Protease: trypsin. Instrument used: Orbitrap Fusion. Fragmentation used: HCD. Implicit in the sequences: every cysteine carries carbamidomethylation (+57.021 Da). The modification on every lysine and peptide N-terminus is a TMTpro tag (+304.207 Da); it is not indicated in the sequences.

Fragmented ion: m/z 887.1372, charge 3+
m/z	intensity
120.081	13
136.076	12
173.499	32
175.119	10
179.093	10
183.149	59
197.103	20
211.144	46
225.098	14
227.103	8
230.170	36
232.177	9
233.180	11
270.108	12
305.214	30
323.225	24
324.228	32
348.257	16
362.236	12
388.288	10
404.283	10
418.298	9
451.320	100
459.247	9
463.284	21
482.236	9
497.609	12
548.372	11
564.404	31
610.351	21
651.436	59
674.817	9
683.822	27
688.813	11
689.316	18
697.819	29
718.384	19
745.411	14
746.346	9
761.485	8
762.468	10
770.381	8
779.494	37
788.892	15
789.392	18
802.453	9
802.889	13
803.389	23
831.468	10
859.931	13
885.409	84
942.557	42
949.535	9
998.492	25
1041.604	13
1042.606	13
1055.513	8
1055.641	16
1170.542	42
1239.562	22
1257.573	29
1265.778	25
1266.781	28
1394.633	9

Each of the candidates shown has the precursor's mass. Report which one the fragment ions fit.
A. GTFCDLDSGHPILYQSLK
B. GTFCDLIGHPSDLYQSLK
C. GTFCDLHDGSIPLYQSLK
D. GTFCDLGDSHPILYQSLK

Answer: D (GTFCDLGDSHPILYQSLK). Match counts for b and y ions: 19 for A, 14 for B, 17 for C and 21 for D.

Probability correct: 0.99
Labelled peaks:
immonium F 120.081
immonium Y 136.076
internal PI-CO 183.149
internal SH-CO 197.103
internal PI 211.144
internal SH 225.098
cleaved tag 305.214
internal PIL 324.228
b1 362.236
y1 451.320
b2 463.284
y2 564.404
b3 610.351
y3 651.436
b10-H2O(2+) 688.813
b10-H2O(2+) isotope 689.316
b10(2+) 697.819
b11(2+) 746.346
y4-H2O 761.485
y4-NH3 762.468
b4 770.381
y4 779.494
b12(2+) 802.889
b12(2+) isotope 803.389
y12(2+) 831.468
b5 885.409
y5 942.557
b6 998.492
b7 1055.513
y6 1055.641
b8 1170.542
b9-H2O 1239.562
b9 1257.573
y8 1265.778
y8 isotope 1266.781
b10 1394.633